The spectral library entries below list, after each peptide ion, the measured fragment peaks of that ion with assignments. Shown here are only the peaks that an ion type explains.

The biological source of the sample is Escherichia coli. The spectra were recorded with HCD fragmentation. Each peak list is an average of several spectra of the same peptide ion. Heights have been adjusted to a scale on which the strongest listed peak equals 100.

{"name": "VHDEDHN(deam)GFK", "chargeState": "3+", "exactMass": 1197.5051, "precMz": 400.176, "ms2": [[84.05, 15, "E-18 immonium"], [84.08, 74, "K-17 immonium"], [88.04, 6, "D immonium"], [102.06, 8, "E immonium"], [110.07, 100, "H immonium"], [120.08, 17, "F immonium"], [129.10, 71, "y1-18"], [130.09, 27, "y1-17"], [147.11, 30, "y1"], [209.14, 8, "a2"], [237.13, 22, "b2"], [294.18, 5, "y2"], [302.15, 5, "y5^2+"], [351.20, 23, "y3"], [352.16, 3, "b3"], [367.15, 44, "b6^2+"], [453.17, 5, "b8^2+"], [466.23, 15, "y4"], [481.70, 14, "y8^2+"], [541.22, 4, "y9-18^2+"], [550.23, 11, "y9^2+"], [596.23, 6, "b5"], [603.29, 4, "y5"], [962.38, 3, "y8"]]}
ID confidence: secure

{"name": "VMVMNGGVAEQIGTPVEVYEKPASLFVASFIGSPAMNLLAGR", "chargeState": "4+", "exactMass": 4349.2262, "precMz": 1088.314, "ms2": [[120.08, 55, "F immonium"], [136.08, 12, "Y immonium"], [141.10, 2, "internal PA-28"], [169.10, 4, "internal PA"], [169.13, 5, "internal PV-28"], [175.12, 6, "y1"], [197.13, 4, "internal PV"], [201.09, 3, "internal AE"], [201.12, 4, "internal SL"], [203.12, 7, "a2"], [207.11, 3, "internal SF-28"], [219.15, 3, "internal FV-28"], [231.12, 15, "b2"], [232.14, 8, "y2"], [235.11, 3, "internal SF"], [247.15, 3, "internal FV"], [303.18, 8, "y3"], [326.17, 11, "internal PVE"], [329.15, 3, "internal AEQ"], [330.19, 13, "b3"], [345.16, 2, "internal VMN"], [416.26, 4, "y4"], [425.24, 5, "internal PVEV"], [461.23, 3, "b4"], [471.76, 14, "y9^2+"], [515.28, 3, "y10^2+"], [516.29, 4, "internal PASLF"], [575.27, 5, "b5"], [588.31, 2, "internal PVEVY"], [615.36, 3, "internal PASLFV"], [643.39, 5, "y6"], [644.38, 4, "y6 13C"], [672.28, 6, "b7-17"], [689.31, 3, "b7"], [717.35, 3, "internal PVEVYE"], [771.36, 4, "b8-17"], [774.43, 7, "y7"], [788.38, 6, "b8"], [859.42, 3, "b9"], [942.52, 58, "y9"], [988.47, 4, "b10"], [1029.55, 25, "y10"], [1068.57, 6, "y11-18"], [1086.58, 100, "y11"], [1181.65, 3, "y12-18"], [1199.66, 30, "y12"], [1212.58, 3, "b12-17"], [1229.61, 7, "b12"], [1286.63, 3, "b13"], [1346.73, 6, "y13"], [1369.67, 4, "b14-18"], [1370.66, 10, "b14-17"], [1387.66, 8, "b14"], [1388.68, 8, "b14 13C"], [1433.76, 8, "y14"], [1504.81, 4, "y15"]]}
ID confidence: secure

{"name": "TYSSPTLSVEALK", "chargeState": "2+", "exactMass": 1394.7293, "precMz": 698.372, "ms2": [[102.06, 2, "E immonium"], [129.10, 13, "y1-18"], [130.09, 4, "y1-17"], [136.08, 16, "Y immonium"], [147.11, 9, "y1"], [237.12, 100, "a2"], [260.20, 1, "y2"], [265.12, 24, "b2"], [331.23, 3, "y3"], [334.14, 8, "b3-18"], [352.15, 4, "b3"], [421.17, 3, "b4-18"], [460.28, 5, "y4"], [559.34, 2, "y5"], [646.38, 8, "y6"], [759.46, 4, "y7"], [860.51, 4, "y8"], [957.56, 21, "y9"], [1044.59, 7, "y10"], [1131.62, 21, "y11"]]}
ID confidence: secure

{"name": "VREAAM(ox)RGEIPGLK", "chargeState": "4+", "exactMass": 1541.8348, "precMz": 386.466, "ms2": [[112.09, 2, "R-17 immonium"], [120.08, 17, "b2-17^2+"], [127.09, 3, "internal PG-28"], [129.10, 50, "y1-18"], [130.09, 19, "y1-17"], [143.12, 7, "internal GL-28"], [147.11, 30, "y1"], [155.08, 30, "internal PG"], [171.11, 4, "internal GL"], [187.07, 2, "internal GE"], [207.64, 40, "y4^2+"], [228.63, 3, "b4^2+"], [239.15, 6, "b2-17"], [242.19, 3, "y2-18"], [256.18, 3, "b2"], [260.20, 10, "y2"], [317.22, 26, "y3"], [414.27, 52, "y4"], [415.72, 3, "b7^2+"], [428.26, 4, "a4"], [444.23, 7, "b8^2+"], [456.26, 10, "b4"], [490.21, 4, "internal M(ox)RGE"], [499.75, 5, "b9-18^2+"], [508.75, 100, "b9^2+"], [527.29, 4, "b5"], [565.29, 9, "b10^2+"]]}
ID confidence: secure